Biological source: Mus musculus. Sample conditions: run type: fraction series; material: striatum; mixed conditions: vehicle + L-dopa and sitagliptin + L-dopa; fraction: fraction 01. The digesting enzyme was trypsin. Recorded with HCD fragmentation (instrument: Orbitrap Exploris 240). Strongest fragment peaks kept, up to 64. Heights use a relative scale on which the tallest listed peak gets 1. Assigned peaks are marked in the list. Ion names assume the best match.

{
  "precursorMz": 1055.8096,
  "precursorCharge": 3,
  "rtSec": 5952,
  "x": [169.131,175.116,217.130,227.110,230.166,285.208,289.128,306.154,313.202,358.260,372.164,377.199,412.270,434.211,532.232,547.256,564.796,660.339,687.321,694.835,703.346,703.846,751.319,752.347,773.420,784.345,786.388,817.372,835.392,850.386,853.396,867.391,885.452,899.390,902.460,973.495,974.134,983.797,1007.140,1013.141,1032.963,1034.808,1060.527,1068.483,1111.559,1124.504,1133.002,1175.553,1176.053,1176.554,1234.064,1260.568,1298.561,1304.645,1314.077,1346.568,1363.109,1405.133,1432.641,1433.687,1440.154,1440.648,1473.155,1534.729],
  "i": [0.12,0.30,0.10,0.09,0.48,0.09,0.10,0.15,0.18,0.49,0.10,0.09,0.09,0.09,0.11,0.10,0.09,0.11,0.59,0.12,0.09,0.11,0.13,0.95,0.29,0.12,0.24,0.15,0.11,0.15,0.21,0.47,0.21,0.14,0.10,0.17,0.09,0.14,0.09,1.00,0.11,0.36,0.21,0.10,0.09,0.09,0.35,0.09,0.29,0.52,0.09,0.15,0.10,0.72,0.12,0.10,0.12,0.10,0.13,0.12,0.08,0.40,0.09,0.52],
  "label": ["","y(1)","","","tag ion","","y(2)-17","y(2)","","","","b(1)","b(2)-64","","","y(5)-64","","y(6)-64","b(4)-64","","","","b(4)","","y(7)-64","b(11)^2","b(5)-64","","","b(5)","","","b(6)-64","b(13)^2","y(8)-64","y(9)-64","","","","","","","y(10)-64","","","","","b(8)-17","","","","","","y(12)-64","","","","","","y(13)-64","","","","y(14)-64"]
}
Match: (tmt)-M(ox)VC(cam)DVVSRMEDTEPFSAELLSAM(ox)MR - fairly confident
Mods: a TMT 6/10/11-plex tag on the N-terminus, oxidation on M1, carbamidomethylation on C3 and oxidation on M23
Formula: C128[13C]4H218N33[15N]O45S5
Theoretical neutral mass: 3164.4523 Da
Error: -14.3 ppm
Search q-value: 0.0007
From protein: Guanine nucleotide-binding protein G(o) subunit alpha (Gnao1, P18872)